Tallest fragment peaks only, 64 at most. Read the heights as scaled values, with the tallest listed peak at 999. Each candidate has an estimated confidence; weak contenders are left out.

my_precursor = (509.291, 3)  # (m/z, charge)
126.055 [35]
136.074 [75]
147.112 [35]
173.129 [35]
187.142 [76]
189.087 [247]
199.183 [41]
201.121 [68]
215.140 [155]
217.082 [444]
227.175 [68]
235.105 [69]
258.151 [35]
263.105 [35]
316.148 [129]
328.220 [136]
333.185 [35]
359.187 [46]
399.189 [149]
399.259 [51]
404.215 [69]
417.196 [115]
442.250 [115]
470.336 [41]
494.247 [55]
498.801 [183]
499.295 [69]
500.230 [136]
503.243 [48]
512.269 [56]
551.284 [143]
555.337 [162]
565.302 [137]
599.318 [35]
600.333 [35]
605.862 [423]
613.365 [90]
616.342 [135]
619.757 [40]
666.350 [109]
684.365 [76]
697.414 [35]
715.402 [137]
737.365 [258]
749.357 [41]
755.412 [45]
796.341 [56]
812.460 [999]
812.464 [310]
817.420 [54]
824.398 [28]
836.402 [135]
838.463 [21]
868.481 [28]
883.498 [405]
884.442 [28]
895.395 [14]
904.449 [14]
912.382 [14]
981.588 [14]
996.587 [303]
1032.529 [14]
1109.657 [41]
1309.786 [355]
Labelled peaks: {"147.112": "y1", "359.187": "y3", "258.151": "y4²⁺", "616.342": "y5", "715.402": "y6", "812.464": "y7", "883.498": "y8", "442.250": "y8²⁺", "996.587": "y9", "498.801": "y9²⁺", "1109.657": "y10", "555.337": "y10²⁺", "605.862": "y11²⁺", "1309.786": "y12", "217.082": "b2", "316.148": "b3", "417.196": "b4", "599.318": "y5-NH3", "399.189": "b4-H2O", "512.269": "b5-H2O", "189.087": "a2", "187.142": "internal TI-CO", "215.140": "internal TI", "227.175": "internal IL", "328.220": "internal TIL", "399.259": "internal TILA"}
Peptide candidates:
  SEVTILAPVTRPDK [0.99]
Mods: none | Share of listed intensity explained: 57% | Bond coverage: 11 of 13 | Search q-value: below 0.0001 | Stretches of unproven order: S1-E2, P12-D13

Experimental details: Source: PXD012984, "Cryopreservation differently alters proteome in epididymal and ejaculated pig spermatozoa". This sample is of Sus scrofa domesticus origin. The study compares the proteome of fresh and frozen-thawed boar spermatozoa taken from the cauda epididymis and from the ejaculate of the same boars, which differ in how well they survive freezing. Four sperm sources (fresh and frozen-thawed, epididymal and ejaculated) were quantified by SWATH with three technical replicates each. Experimental condition: material: spermatozoa. Protein cleavage by trypsin. MS/MS acquired on TripleTOF 5600.